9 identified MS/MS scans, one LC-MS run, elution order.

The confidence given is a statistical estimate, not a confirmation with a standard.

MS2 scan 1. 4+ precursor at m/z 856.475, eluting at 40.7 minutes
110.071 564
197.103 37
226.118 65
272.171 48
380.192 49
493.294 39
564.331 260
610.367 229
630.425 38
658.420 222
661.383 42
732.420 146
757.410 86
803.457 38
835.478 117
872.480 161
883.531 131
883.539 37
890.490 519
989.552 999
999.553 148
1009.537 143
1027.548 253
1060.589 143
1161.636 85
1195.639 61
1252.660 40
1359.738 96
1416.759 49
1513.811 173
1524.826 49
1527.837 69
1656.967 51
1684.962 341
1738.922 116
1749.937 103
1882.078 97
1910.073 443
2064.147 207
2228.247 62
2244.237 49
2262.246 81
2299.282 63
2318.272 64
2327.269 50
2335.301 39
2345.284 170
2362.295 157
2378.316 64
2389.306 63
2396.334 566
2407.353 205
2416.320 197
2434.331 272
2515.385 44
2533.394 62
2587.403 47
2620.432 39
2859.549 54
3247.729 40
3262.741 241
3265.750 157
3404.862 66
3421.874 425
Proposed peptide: (tmtpro)-STAPAASHPAGK(tmtpro)PQPGPTTAPGPQPAGLPR, 0.99
Mods: a TMTpro tag on the N-terminus and a TMTpro tag on K12
Assignments: 110.071 (Imm-H) | 226.118 (int. PQ) | 272.171 (y2) | 380.192 (int. PQPG) | 493.294 (b2) | 564.331 (b3) | 610.367 (y6) | 658.420 (int. K(tmtpro)PQ) | 661.383 (b4) | 732.420 (b5) | 757.410 (y16^2) | 803.457 (b6) | 835.478 (y8) | 872.480 (b7-18) | 883.531 (int. PAGK(tmtpro)PQ) | 890.490 (b7) | 989.552 (y10) | 999.553 (a8) | 1009.537 (b8-18) | 1027.548 (b8) | 1060.589 (y11) | 1161.636 (y12) | 1195.639 (b10) | 1252.660 (b11) | 1359.738 (y14) | 1416.759 (y15) | 1513.811 (y16) | 1656.967 (a12) | 1684.962 (b12) | 1738.922 (y18) | 1882.078 (a14) | 1910.073 (b14) | 2064.147 (b16) | 2228.247 (y20) | 2244.237 (b18-18) | 2262.246 (b18) | 2299.282 (y21) | 2345.284 (b19-18) | 2378.316 (y22-18) | 2396.334 (y22) | 2416.320 (b20-18) | 2434.331 (b20) | 2515.385 (y23-18) | 2533.394 (y23) | 2620.432 (y24) | 2859.549 (y27)

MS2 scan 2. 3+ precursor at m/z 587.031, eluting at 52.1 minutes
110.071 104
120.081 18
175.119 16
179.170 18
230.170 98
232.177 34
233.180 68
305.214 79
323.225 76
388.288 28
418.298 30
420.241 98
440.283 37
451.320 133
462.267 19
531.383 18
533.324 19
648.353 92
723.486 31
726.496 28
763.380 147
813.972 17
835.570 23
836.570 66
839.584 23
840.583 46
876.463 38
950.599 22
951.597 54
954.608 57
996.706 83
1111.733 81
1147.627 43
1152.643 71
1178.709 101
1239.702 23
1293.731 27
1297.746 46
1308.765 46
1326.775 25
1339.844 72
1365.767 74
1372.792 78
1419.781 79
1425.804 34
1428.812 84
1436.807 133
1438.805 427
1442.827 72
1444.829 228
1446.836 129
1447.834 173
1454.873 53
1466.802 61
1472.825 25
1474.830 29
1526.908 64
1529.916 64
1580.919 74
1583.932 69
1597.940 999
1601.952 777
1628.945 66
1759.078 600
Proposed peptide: (tmtpro)-DLDDLK(tmtpro)K(tmtpro), 0.85 / (tmtpro)-DIDDLK(tmtpro)K(tmtpro), 0.05
Leucine and isoleucine cannot be told apart here.
Mods: a TMTpro tag on the N-terminus, a TMTpro tag on K6 and a TMTpro tag on K7
Assignments under the best match: 305.214 (whole tag) | 420.241 (b1) | 451.320 (y1) | 533.324 (b2) | 648.353 (b3) | 763.380 (b4) | 876.463 (b5) | 996.706 (y3) | 1111.733 (y4) | 1308.765 (b6) | 1339.844 (y6) | 1759.078 (prec)

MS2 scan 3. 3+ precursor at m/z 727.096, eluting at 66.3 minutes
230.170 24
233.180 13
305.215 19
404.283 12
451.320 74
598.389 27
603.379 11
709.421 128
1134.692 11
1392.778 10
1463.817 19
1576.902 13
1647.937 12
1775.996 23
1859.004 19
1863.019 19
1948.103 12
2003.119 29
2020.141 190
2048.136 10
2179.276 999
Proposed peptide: (tmtpro)-VQALAEETAQNLK(tmtpro)R, 0.90
Mods: a TMTpro tag on the N-terminus and a TMTpro tag on K13
Assignments: 305.215 (whole tag) | 404.283 (b1) | 603.379 (b3) | 1134.692 (y7) | 1392.778 (y9) | 1463.817 (y10) | 1576.902 (y11) | 1647.937 (y12) | 1775.996 (y13) | 2179.276 (prec)

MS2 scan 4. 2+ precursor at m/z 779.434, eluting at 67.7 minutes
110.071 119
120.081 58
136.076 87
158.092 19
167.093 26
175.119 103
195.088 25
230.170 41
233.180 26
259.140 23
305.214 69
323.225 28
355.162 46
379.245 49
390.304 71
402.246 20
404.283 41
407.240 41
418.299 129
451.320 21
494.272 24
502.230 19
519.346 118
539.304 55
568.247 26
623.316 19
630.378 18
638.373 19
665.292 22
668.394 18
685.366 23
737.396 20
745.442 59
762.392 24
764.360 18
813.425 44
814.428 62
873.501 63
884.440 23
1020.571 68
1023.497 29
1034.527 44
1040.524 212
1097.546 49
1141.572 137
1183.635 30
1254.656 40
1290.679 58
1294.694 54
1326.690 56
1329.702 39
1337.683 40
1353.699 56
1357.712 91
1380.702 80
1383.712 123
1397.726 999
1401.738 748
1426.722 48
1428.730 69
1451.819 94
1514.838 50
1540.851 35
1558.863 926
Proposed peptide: (tmtpro)-LTPEQFYVTR, 0.99
Mods: a TMTpro tag on the N-terminus
Assignments: 120.081 (Imm-F) | 136.076 (Imm-Y) | 158.092 (y1-17) | 175.119 (y1) | 259.140 (y2-17) | 305.214 (whole tag) | 390.304 (a1) | 418.299 (b1) | 519.346 (b2) | 685.366 (y5) | 745.442 (b4) | 813.425 (y6) | 873.501 (b5) | 1020.571 (b6) | 1183.635 (b7)

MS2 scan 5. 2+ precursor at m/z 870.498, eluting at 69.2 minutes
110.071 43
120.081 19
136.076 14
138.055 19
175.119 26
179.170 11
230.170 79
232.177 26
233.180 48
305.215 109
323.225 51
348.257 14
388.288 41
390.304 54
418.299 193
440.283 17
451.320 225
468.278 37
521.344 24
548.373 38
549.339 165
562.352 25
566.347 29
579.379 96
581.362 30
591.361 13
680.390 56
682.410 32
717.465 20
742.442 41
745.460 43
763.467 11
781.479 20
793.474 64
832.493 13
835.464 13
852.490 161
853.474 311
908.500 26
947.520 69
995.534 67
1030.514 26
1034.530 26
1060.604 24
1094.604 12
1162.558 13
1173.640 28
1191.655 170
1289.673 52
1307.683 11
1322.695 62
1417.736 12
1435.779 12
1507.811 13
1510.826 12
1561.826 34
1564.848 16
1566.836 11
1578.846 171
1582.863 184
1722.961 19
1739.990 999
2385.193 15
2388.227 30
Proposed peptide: (tmtpro)-LMPVSDINDK(tmtpro), 0.99
Mods: a TMTpro tag on the N-terminus and a TMTpro tag on K10
Assignments: 305.215 (whole tag) | 390.304 (a1) | 418.299 (b1) | 451.320 (y1) | 521.344 (a2) | 549.339 (b2) | 566.347 (y2) | 680.390 (y3) | 717.465 (a4) | 745.460 (b4) | 793.474 (y4) | 832.493 (b5) | 908.500 (y5) | 947.520 (b6) | 995.534 (y6) | 1060.604 (b7) | 1094.604 (y7) | 1173.640 (y8-18) | 1191.655 (y8) | 1289.673 (b9) | 1322.695 (y9) | 1739.990 (prec)

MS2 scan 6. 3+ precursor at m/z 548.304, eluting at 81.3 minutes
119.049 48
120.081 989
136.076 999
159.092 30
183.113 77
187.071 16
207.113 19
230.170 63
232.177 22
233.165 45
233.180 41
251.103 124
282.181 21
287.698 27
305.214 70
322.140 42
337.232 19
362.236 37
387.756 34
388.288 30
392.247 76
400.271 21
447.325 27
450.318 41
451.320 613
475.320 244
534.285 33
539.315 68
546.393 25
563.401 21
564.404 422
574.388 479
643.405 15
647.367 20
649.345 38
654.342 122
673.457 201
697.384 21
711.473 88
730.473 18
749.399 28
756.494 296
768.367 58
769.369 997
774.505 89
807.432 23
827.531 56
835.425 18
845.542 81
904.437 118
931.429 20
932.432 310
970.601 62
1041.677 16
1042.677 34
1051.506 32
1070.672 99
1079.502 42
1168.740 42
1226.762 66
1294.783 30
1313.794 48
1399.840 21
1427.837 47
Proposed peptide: (tmtpro)-SFDDYFLK(tmtpro), 0.99
Mods: a TMTpro tag on the N-terminus and a TMTpro tag on K8
Assignments: 120.081 (Imm-F) | 136.076 (Imm-Y) | 305.214 (whole tag) | 392.247 (b1) | 451.320 (y1) | 539.315 (b2) | 546.393 (y2-18) | 564.404 (y2) | 654.342 (b3) | 711.473 (y3) | 769.369 (b4) | 904.437 (a5) | 932.432 (b5) | 1051.506 (a6) | 1079.502 (b6)

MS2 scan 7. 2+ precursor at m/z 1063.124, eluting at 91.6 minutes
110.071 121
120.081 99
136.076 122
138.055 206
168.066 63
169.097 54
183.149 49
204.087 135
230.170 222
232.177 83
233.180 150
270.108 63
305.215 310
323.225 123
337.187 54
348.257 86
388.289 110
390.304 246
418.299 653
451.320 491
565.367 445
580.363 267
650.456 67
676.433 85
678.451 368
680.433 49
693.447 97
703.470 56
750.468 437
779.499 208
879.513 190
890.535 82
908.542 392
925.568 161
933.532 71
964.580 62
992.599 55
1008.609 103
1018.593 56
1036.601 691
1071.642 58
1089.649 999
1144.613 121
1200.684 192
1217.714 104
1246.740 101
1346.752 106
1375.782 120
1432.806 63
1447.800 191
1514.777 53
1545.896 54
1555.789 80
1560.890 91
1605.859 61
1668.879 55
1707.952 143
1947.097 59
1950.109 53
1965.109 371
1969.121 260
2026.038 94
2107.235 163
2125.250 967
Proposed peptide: (tmtpro)-IFLTEQPLEGLEK(tmtpro), 0.99
Mods: a TMTpro tag on the N-terminus and a TMTpro tag on K13
Assignments: 120.081 (Imm-F) | 305.215 (whole tag) | 390.304 (a1) | 418.299 (b1) | 451.320 (y1) | 565.367 (b2) | 580.363 (y2) | 650.456 (a3) | 678.451 (b3) | 693.447 (y3) | 750.468 (y4) | 779.499 (b4) | 879.513 (y5) | 890.535 (b5-18) | 908.542 (b5) | 992.599 (y6) | 1008.609 (a6) | 1018.593 (b6-18) | 1036.601 (b6) | 1071.642 (y7-18) | 1089.649 (y7) | 1200.684 (y8-17) | 1217.714 (y8) | 1246.740 (b8) | 1346.752 (y9) | 1375.782 (b9) | 1432.806 (b10) | 1447.800 (y10) | 1545.896 (b11) | 1560.890 (y11) | 1707.952 (y12) | 2125.250 (prec)

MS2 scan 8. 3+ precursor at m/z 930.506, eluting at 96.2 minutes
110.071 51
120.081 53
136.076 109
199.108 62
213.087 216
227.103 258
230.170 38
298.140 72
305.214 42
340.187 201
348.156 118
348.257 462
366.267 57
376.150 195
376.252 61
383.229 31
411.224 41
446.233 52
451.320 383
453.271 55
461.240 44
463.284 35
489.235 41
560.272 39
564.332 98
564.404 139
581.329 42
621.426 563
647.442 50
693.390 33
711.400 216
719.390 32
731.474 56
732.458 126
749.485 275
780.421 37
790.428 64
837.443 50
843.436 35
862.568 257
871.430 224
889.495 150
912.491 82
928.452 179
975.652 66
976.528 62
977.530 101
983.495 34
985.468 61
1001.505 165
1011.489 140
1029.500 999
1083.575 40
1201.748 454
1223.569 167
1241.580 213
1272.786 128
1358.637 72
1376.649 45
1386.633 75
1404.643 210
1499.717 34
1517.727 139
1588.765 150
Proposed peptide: (tmtpro)-ASTFC(cam)GTPDYIAPEILQGLK(tmtpro), 0.99
Mods: a TMTpro tag on the N-terminus, carbamidomethylation on C5 and a TMTpro tag on K20
Assignments: 120.081 (Imm-F) | 136.076 (Imm-Y) | 199.108 (int. TP) | 213.087 (int. PD) | 227.103 (int. PE) | 298.140 (int. APE) | 305.214 (whole tag) | 340.187 (int. PEI) | 348.257 (a1) | 376.150 (int. PDY) | 376.252 (b1) | 411.224 (int. IAPE) | 451.320 (y1) | 453.271 (int. PEIL) | 463.284 (b2) | 489.235 (int. PDYI) | 560.272 (int. PDYIA) | 564.332 (b3) | 564.404 (y2) | 581.329 (int. PEILQ) | 621.426 (y3) | 693.390 (b4-18) | 711.400 (b4) | 731.474 (y4-18) | 732.458 (y4-17) | 749.485 (y4) | 843.436 (a5) | 862.568 (y5) | 871.430 (b5) | 928.452 (b6) | 975.652 (y6) | 1001.505 (a7) | 1011.489 (b7-18) | 1029.500 (b7) | 1201.748 (y8) | 1223.569 (b9-18) | 1241.580 (b9) | 1272.786 (y9) | 1376.649 (a10) | 1386.633 (b10-18) | 1404.643 (b10) | 1499.717 (b11-18) | 1517.727 (b11) | 1588.765 (b12)

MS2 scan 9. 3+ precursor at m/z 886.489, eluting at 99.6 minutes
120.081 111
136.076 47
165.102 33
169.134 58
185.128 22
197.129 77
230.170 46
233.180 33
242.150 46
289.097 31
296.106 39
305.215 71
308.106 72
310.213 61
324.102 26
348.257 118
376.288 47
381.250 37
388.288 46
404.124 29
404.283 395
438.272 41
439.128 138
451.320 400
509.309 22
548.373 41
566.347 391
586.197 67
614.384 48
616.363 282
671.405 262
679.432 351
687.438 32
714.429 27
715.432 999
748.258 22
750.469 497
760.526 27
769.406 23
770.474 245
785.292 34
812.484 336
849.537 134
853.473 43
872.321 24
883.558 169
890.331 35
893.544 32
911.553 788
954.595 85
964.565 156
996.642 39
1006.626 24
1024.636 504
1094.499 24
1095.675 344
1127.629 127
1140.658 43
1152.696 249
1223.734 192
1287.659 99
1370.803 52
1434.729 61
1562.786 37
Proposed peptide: (tmtpro)-VPDVPVIAGAFC(cam)YDVALDK(tmtpro), 0.99
Mods: a TMTpro tag on the N-terminus, carbamidomethylation on C12 and a TMTpro tag on K19
Assignments: 120.081 (Imm-F) | 136.076 (Imm-Y) | 169.134 (int. VP-28) | 185.128 (int. IA) | 197.129 (int. VP) | 242.150 (int. IAG) | 296.106 (int. C(cam)Y-28) | 305.215 (whole tag) | 308.106 (int. FC(cam)) | 310.213 (int. PVI) | 324.102 (int. C(cam)Y) | 376.288 (a1) | 381.250 (int. PVIA) | 404.283 (b1) | 438.272 (int. PVIAG) | 439.128 (int. C(cam)YD) | 451.320 (y1) | 509.309 (int. PVIAGA) | 566.347 (y2) | 586.197 (int. FC(cam)YD) | 616.363 (b3) | 679.432 (y3) | 687.438 (a4) | 715.432 (b4) | 750.469 (y4) | 812.484 (b5) | 849.537 (y5) | 883.558 (a6) | 893.544 (b6-18) | 911.553 (b6) | 964.565 (y6) | 996.642 (a7) | 1006.626 (b7-18) | 1024.636 (b7) | 1095.675 (b8) | 1127.629 (y7) | 1152.696 (b9) | 1223.734 (b10) | 1287.659 (y8) | 1370.803 (b11) | 1434.729 (y9) | 1562.786 (y11)

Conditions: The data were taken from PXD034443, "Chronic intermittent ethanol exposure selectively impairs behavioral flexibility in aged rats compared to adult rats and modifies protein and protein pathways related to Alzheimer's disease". In terms of species, the sample is from Rattus norvegicus. Sample conditions: material: hippocampus; time: aged (70 weeks old at start); tmt mix: ethanol gavage and water gavage rats; fraction: 7. The digest was prepared with trypsin. Run on Q Exactive HF.